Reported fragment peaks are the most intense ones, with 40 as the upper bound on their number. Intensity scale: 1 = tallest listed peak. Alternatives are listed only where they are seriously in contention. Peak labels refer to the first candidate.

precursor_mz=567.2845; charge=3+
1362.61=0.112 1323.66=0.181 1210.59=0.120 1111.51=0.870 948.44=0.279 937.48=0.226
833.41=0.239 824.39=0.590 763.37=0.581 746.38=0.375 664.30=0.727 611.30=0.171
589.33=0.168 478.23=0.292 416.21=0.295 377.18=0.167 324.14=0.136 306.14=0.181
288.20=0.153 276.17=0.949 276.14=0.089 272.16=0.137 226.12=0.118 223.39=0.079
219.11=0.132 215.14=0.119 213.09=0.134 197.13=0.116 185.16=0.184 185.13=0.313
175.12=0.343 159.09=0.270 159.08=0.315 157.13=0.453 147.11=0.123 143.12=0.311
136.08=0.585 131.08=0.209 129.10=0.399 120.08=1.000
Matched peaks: a2+ (131.08), b2+ (159.08), W immonium (159.09), y1+ (175.12), y2+ (276.17), y5-NH3++ (324.14), b7++ (377.18), y4+ (478.23), y5+ (664.30), y6+ (763.37), b8+ (824.39), b9+ (937.48)
Proposed peptides:
- TGETLHNAIVWSDTR (0.99)
PTMs: none
Theoretical neutral mass: 1698.8325 Da
Precursor mass error: -0.5 ppm
Matched intensity: 39%
Cleavages seen: 8 of 14
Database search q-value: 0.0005
Taxon: Verticillium dahliae
Neutral mass: 1698.832 Da

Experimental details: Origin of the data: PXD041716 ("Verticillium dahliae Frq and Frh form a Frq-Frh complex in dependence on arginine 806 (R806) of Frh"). Source species: Verticillium dahliae JR2. Experimental condition: strain: JR2; material: mycelium; medium: simulated xylem medium; time: 2 days; extract: GFP pull-down eluate. Protease: trypsin. Tandem mass spectra were obtained on Q Exactive HF. Fragment peaks have been charge-reduced to 1+ wherever their charge could be determined.